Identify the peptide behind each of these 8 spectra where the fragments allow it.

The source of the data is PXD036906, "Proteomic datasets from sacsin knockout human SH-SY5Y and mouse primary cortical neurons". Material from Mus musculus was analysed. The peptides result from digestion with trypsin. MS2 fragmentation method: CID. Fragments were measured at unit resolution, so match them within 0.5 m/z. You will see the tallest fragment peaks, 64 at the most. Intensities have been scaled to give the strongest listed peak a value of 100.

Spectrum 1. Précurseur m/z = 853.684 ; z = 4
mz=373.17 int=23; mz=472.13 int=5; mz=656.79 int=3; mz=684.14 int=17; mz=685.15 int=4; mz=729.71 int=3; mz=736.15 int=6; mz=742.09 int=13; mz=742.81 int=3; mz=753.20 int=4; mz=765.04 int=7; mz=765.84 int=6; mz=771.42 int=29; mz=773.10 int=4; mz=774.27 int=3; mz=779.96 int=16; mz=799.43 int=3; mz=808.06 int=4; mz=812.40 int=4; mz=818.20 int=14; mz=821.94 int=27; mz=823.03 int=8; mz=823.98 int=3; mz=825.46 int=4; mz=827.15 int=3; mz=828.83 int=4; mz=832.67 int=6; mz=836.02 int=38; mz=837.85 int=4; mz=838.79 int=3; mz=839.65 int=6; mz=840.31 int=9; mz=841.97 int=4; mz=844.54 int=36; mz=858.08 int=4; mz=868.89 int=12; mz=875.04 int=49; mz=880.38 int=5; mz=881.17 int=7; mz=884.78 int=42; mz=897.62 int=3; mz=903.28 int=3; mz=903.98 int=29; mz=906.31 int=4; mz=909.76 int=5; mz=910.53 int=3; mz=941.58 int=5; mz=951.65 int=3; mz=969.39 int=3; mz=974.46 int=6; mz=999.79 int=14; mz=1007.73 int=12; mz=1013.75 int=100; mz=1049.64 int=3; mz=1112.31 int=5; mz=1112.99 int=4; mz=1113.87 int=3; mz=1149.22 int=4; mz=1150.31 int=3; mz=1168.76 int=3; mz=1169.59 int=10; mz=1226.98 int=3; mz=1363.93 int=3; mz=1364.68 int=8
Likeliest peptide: (tmt)-YMSPVVVGSLNEQLHNPELDTSSPDVPTR as its M+1 isotope, 80% or (tmt)-YMSPVVVGSLN(deam)EQLHNPELDTSSPDVPTR, 5%
Ions assigned, taking the likeliest candidate:
| m/z | ion |
|---|---|
| 373.17 | y3 |
| 472.13 | y4 |
| 684.14 | y6 |
| 685.15 | y6 M+1 |
| 771.42 | y7 |
| 836.02 | y23+++ |
| 840.31 | y8-H2O |
| 868.89 | y24+++ |
| 906.31 | b6 |
| 999.79 | b16++ |
| 1169.59 | y11-H2O or b19++ |

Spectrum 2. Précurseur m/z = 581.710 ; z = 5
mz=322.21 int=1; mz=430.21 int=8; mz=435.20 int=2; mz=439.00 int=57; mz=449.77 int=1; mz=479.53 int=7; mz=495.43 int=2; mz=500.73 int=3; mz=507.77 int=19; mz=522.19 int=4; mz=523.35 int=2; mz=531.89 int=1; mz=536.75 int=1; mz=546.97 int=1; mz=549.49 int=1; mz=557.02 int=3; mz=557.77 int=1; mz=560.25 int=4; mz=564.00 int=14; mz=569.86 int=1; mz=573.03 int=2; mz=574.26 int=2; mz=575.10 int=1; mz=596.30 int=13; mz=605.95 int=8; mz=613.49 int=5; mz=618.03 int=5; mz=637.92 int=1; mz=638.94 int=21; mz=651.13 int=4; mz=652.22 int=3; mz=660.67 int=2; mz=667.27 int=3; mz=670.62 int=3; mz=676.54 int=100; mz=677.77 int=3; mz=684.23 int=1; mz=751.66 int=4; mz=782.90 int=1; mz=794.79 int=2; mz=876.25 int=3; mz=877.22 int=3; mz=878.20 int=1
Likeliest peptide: (tmt)-TRPAQDLVDHEWHVLPQESIFR as its M+2 isotope, 85%
Order not fixed by the main ion series: T1-H13, P16-Q17, S19-R22
Ions assigned:
| m/z | ion |
|---|---|
| 439.00 | y7++ |
| 522.19 | y4 |
| 605.95 | b13+++ |
| 638.94 | b14+++ |
| 651.13 | y5 |
| 676.54 | b15+++ |
| 876.25 | y7 |

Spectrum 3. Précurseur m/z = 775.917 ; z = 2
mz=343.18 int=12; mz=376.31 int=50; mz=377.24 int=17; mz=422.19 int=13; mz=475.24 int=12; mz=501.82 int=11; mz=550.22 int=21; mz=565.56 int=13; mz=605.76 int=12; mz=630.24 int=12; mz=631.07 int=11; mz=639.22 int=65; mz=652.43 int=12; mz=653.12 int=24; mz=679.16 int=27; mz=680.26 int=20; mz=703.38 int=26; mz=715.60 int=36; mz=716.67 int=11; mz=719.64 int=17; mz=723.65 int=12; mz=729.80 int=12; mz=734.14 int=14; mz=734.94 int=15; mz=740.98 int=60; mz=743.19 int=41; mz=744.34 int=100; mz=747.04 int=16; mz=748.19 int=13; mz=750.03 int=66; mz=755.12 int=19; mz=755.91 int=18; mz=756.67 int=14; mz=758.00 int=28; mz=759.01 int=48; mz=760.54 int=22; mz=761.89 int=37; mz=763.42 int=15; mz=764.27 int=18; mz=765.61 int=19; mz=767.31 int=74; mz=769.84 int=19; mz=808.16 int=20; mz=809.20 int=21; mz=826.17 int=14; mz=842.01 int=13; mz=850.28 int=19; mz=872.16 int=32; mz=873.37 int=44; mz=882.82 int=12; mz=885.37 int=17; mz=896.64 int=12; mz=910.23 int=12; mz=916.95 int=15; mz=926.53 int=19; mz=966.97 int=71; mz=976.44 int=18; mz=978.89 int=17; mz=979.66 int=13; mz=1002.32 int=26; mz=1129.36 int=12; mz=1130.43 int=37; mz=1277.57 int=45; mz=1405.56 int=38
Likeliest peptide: (tmt)-ISSLLEEQFQQ, 65%
Ions assigned:
| m/z | ion |
|---|---|
| 343.18 | b1 |
| 422.19 | y3 |
| 550.22 | y4 |
| 630.24 | b4 |
| 679.16 | y5 |
| 743.19 | b5 |
| 808.16 | y6 |
| 872.16 | b6 |
| 1129.36 | b8 |

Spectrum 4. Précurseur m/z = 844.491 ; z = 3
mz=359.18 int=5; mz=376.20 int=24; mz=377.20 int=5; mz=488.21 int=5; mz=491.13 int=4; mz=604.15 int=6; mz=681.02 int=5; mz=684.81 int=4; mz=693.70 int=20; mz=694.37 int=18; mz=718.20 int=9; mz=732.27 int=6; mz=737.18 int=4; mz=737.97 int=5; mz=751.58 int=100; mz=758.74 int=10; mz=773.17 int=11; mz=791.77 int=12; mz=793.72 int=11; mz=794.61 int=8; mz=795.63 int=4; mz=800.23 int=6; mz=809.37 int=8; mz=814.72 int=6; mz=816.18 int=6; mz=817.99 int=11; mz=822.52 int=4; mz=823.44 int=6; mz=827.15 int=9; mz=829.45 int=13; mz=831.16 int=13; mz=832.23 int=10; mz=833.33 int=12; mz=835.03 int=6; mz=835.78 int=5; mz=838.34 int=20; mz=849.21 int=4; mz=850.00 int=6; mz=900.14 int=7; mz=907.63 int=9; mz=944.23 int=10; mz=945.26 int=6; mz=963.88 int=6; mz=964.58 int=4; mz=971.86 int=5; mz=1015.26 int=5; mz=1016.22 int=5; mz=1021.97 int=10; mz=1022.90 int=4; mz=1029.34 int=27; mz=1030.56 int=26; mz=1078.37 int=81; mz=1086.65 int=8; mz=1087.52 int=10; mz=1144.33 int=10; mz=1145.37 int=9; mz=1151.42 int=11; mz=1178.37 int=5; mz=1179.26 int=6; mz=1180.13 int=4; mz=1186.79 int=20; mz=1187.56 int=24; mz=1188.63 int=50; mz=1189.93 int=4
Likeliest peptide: (tmt)-EETEIIAEK(tmt)PVTQLDK(tmt) as its M+1 isotope, 99%
Order not fixed by the main ion series: T3-E4, P10-V11
Ions assigned:
| m/z | ion |
|---|---|
| 491.13 | y2 |
| 604.15 | y3 |
| 693.70 | y8++ |
| 718.20 | b4 |
| 732.27 | y4 |
| 751.58 | b9++ |
| 758.74 | y9++ |
| 793.72 | y10++ |
| 831.16 | b5 |
| 833.33 | y5 |
| 849.21 | b11++ |
| 944.23 | b6 |
| 945.26 | b6 M+1 |
| 963.88 | b13++ |
| 1015.26 | b7 |
| 1021.97 | y14++ |
| 1029.34 | y7 |
| 1078.37 | b15++ |
| 1086.65 | y15++ |
| 1144.33 | b8 |

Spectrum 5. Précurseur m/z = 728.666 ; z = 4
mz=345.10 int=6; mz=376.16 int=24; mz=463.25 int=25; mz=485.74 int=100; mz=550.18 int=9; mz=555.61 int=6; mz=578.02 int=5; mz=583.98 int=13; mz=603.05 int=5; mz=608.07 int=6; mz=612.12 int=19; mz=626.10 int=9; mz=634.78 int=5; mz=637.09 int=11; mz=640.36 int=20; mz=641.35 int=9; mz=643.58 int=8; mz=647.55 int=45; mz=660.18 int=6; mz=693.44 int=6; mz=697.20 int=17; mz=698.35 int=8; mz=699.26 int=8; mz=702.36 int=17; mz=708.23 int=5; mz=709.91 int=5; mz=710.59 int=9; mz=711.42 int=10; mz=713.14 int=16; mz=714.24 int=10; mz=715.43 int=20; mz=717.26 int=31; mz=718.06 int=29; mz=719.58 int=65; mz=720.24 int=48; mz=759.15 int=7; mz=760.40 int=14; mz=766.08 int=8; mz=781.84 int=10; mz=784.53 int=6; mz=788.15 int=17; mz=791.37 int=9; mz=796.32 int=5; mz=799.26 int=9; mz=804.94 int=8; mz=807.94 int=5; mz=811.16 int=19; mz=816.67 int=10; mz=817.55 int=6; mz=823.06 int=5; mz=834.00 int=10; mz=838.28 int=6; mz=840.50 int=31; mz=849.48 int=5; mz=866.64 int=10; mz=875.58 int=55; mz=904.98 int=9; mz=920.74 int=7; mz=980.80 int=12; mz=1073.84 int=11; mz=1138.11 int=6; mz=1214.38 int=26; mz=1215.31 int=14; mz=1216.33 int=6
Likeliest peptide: (tmt)-N(deam)YSMIVNNLLK(tmt)PISVESSSK(tmt), 35% or (tmt)-NYSMIVN(deam)NLLK(tmt)PISVESSSK(tmt), 30% or (tmt)-NYSMIVNN(deam)LLK(tmt)PISVESSSK(tmt), 30%
Ions assigned, taking the likeliest candidate:
| m/z | ion |
|---|---|
| 345.10 | b1 |
| 376.16 | y1 |
| 463.25 | y2 |
| 550.18 | y3 |
| 637.09 | y4 |
| 697.20 | b10++ |
| 708.23 | b4-H2O |
| 760.40 | y10++ |
| 807.94 | y11-H2O++ |
| 866.64 | b11-H2O++ |
| 875.58 | b11++ |
| 980.80 | b13++ |
| 1073.84 | b15++ |
| 1138.11 | b16++ |

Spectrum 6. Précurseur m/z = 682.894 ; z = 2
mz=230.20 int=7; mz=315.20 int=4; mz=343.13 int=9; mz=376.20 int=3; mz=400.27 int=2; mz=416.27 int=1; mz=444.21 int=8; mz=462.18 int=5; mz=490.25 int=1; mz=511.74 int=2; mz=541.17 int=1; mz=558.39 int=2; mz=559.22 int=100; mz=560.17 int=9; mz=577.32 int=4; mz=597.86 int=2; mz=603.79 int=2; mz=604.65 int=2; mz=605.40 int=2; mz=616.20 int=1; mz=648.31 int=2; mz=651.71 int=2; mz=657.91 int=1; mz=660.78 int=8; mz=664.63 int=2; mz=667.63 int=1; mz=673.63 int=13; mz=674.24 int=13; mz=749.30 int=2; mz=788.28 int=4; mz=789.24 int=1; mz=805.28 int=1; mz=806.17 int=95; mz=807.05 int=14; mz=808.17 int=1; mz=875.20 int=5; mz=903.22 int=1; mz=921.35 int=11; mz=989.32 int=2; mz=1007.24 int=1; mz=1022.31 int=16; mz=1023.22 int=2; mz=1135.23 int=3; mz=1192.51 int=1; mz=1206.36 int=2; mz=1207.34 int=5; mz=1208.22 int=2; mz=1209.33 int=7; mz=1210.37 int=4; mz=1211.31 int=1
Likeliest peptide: (tmt)-ITN(deam)GTASNK(tmt), 98%
Order not fixed by the main ion series: none
Ions assigned:
| m/z | ion |
|---|---|
| 315.20 | a1 |
| 343.13 | b1 |
| 376.20 | y1 |
| 444.21 | b2 |
| 490.25 | y2 |
| 511.74 | y8++ |
| 541.17 | b3-H2O |
| 559.22 | b3 |
| 577.32 | y3 |
| 616.20 | b4 |
| 648.31 | y4 |
| 673.63 | parent-H2O++ |
| 788.28 | b6 |
| 806.17 | y6 |
| 807.05 | y6 M+1 |
| 921.35 | y7 |
| 1022.31 | y8 |
| 1023.22 | y8 M+1 |

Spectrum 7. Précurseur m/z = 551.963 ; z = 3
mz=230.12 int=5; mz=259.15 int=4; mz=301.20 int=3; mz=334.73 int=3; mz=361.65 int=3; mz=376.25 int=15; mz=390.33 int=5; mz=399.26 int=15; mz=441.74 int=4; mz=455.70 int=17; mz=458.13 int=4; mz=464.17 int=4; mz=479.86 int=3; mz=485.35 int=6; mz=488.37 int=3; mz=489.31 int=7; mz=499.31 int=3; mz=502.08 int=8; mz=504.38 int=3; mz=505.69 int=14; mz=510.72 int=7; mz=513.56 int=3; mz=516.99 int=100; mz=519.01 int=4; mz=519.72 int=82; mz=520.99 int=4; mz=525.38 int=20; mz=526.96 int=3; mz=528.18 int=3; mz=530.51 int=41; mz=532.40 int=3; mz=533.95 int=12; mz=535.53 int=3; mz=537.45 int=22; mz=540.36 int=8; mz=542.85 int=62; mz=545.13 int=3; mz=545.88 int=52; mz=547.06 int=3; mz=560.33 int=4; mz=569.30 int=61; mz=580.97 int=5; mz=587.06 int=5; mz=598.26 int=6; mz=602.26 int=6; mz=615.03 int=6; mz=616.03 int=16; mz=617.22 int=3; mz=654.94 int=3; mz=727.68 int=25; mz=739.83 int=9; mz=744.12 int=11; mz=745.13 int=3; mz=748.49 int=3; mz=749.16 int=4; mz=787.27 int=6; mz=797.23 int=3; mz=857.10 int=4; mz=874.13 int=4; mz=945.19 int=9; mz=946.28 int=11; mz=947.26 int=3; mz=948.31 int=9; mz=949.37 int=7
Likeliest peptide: (tmt)-VN(deam)HSELQVPTSGR, 95%
Order not fixed by the main ion series: V1-H3, S4-E5, P9-R13
Ions assigned:
| m/z | ion |
|---|---|
| 399.26 | b5++ |
| 455.70 | b6++ |
| 516.99 | y5 |
| 519.72 | b7++ |
| 537.45 | y10++ |
| 545.88 | parent-H2O+++ |
| 569.30 | b8++ |
| 580.97 | b3 |
| 616.03 | y6 |
| 617.22 | y6 M+1 |
| 744.12 | y7 |
| 745.13 | y7 M+1 |
| 797.23 | b5 |

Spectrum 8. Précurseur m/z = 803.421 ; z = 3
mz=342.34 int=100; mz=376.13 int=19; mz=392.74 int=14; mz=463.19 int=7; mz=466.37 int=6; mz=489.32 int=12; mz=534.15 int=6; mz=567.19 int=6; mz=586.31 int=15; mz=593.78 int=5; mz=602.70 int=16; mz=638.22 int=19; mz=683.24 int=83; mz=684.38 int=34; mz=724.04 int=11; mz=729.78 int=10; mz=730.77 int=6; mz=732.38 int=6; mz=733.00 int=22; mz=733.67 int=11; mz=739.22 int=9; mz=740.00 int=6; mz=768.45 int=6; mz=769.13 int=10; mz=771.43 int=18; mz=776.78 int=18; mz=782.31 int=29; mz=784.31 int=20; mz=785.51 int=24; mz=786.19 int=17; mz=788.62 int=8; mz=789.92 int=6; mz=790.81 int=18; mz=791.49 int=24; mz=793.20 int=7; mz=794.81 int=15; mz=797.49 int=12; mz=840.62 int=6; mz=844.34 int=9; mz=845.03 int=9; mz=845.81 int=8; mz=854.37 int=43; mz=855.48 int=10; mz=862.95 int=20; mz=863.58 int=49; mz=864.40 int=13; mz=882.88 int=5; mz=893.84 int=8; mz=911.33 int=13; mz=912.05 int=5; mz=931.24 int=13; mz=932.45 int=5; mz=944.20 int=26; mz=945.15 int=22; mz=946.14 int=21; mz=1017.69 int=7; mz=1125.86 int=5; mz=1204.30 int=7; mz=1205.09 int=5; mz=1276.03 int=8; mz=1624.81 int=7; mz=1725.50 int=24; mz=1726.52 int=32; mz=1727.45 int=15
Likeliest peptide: (tmt)-GNVDNNTPYAN(deam)SFTPPIK(tmt), 65% or (tmt)-GNVDNN(deam)TPYANSFTPPIK(tmt), 10% or (tmt)-GNVDN(deam)NTPYANSFTPPIK(tmt), 10% or (tmt)-GN(deam)VDNNTPYANSFTPPIK(tmt), 5%
Ions assigned, taking the likeliest candidate:
| m/z | ion |
|---|---|
| 342.34 | y4++ |
| 376.13 | y1 |
| 392.74 | y5++ |
| 466.37 | y6++ |
| 489.32 | y2 |
| 567.19 | y8++ |
| 586.31 | y3 |
| 602.70 | y9++ or b9++ |
| 638.22 | b10++ |
| 683.24 | y4 |
| 733.00 | y11++ |
| 739.22 | b12++ |
| 784.31 | y5 |
| 797.49 | parent-H2O+++ |
| 840.62 | y13++ |
| 854.37 | b14-H2O++ |
| 863.58 | b14++ |
| 912.05 | b15++ |
| 931.24 | y6 |
| 944.20 | b7 |
| 1725.50 | b14 |